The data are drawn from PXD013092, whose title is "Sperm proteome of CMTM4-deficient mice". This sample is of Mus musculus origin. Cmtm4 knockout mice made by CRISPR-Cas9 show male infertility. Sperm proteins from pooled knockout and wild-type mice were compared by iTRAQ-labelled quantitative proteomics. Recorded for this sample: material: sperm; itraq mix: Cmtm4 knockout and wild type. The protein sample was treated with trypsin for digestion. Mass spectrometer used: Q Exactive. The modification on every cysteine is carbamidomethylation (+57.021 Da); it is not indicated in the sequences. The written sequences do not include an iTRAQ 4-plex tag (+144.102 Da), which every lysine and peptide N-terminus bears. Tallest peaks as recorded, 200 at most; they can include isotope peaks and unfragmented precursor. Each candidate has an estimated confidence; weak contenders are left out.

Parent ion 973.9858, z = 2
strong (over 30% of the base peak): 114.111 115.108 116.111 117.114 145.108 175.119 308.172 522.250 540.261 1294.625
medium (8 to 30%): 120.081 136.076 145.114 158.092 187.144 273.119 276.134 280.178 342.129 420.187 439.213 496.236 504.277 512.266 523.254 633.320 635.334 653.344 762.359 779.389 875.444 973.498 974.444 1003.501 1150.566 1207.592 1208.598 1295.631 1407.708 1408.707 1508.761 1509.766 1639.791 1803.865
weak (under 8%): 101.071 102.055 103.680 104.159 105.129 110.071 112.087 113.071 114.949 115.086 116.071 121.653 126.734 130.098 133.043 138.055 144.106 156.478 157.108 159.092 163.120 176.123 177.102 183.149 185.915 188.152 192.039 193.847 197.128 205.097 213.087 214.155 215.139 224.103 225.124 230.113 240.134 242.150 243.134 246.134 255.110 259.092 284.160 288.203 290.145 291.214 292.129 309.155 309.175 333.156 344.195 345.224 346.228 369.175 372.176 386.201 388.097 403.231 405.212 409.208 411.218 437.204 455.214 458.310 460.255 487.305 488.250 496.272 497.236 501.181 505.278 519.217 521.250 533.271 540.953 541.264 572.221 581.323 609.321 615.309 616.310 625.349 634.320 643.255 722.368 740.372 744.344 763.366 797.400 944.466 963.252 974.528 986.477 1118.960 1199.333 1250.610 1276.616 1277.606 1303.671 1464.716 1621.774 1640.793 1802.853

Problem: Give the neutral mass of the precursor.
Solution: Evaluating 2 × (m/z − 1.00728) gives 1945.957 Da.

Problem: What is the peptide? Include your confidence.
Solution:
1. YMTISGFQIEETIDR (99%)

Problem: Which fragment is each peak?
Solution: {"101.071": "imm Q", "102.055": "imm E", "112.087": "imm R-17", "114.111": "reporter", "115.108": "reporter", "116.111": "reporter", "117.114": "reporter", "120.081": "imm F", "136.076": "imm Y", "145.108": "cleaved tag", "157.108": "y1-18", "158.092": "y1-17", "175.119": "y1", "176.123": "y1 13C", "177.102": "int(GF-28)", "187.144": "int(TI-28)", "197.128": "int(TI-18)", "205.097": "int(GF)", "214.155": "int(QI-28)", "215.139": "int(TI)", "225.124": "int(IE-18)", "242.150": "int(QI)", "243.134": "int(IE)", "259.092": "int(EE)", "273.119": "y2-17", "276.134": "int(FQ)", "280.178": "a1", "290.145": "y2", "292.129": "int(SGF)", "308.172": "b1", "309.175": "b1 13C", "333.156": "int(GFQ)", "372.176": "int(IEE)", "386.201": "y3-17", "403.231": "y3", "405.212": "int(ISGF)", "411.218": "a2", "420.187": "int(SGFQ)", "439.213": "b2", "504.277": "y4", "505.278": "y4 13C", "512.266": "a3", "522.250": "b3-18", "523.254": "b3-18 13C", "540.261": "b3", "541.264": "b3 13C", "615.309": "y5-18", "616.310": "y5-18 13C", "625.349": "a4", "633.320": "y5", "634.320": "y5 13C", "635.334": "b4-18", "653.344": "b4", "722.368": "b5-18", "740.372": "b5", "744.344": "y6-18", "762.359": "y6", "763.366": "y6 13C", "779.389": "b6-18", "797.400": "b6", "875.444": "y7", "944.466": "b7", "986.477": "y8-17", "1003.501": "y8", "1150.566": "y9", "1207.592": "y10", "1208.598": "y10 13C", "1276.616": "y11-18", "1294.625": "y11", "1295.631": "y11 13C", "1407.708": "y12", "1408.707": "y12 13C", "1508.761": "y13", "1509.766": "y13 13C", "1621.774": "y14-18", "1639.791": "y14", "1640.793": "y14 13C"}

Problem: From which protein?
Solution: Annexin A5 (Anxa5, P48036), residues 211 to 225.

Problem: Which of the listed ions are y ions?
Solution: y1, y2, y3, y4, y5, y6, y7, y8, y9, y10, y11, y12, y13 and y14.

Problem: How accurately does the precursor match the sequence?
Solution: m/z calculated: 973.9861. Resulting error: -0.3 ppm.